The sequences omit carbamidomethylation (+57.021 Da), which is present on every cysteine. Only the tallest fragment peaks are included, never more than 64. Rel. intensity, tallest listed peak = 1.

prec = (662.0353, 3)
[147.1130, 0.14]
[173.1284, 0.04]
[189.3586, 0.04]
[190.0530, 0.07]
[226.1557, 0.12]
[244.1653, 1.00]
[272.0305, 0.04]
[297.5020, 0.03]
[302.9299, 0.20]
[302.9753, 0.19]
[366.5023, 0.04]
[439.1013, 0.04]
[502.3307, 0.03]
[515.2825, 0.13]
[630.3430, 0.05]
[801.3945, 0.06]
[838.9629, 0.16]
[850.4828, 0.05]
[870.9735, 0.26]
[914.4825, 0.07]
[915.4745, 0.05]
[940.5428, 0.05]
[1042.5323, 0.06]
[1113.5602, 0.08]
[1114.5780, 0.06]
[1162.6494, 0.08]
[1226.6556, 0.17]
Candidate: (ac)-M(ox)DLNRIIQALKGTIDPK [0.99]
Modified residues: acetylation on the N-terminus and oxidation on M1
Error: +0.9 ppm
Matched intensity: 67%
Bonds covered: 9 of 16
From protein: Importin-8 (IPO8, O15397)
Residues: 1-17
Ions assigned:
ion	m/z
y1	147.1130
b1	190.0530
y2-H2O	226.1557
y2	244.1653
y6	630.3430
b6	801.3945
b7-CH4SO	850.4828
b15++	870.9735
b7	914.4825
b8	1042.5323
b9	1113.5602
b10-CH4SO	1162.6494
b10	1226.6556

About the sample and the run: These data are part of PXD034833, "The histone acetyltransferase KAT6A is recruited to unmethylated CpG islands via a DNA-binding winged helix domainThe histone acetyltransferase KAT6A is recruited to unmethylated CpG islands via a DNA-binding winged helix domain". Sample organism: Homo sapiens. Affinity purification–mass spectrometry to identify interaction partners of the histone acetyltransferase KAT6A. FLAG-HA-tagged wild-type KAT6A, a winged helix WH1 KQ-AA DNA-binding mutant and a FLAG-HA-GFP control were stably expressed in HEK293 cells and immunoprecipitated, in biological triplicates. Recorded for this sample: strain: HEK293; material: cells; extract: FLAG immunoprecipitation. The proteins had been digested by trypsin. MS/MS on Q Exactive HF, fragmentation by HCD.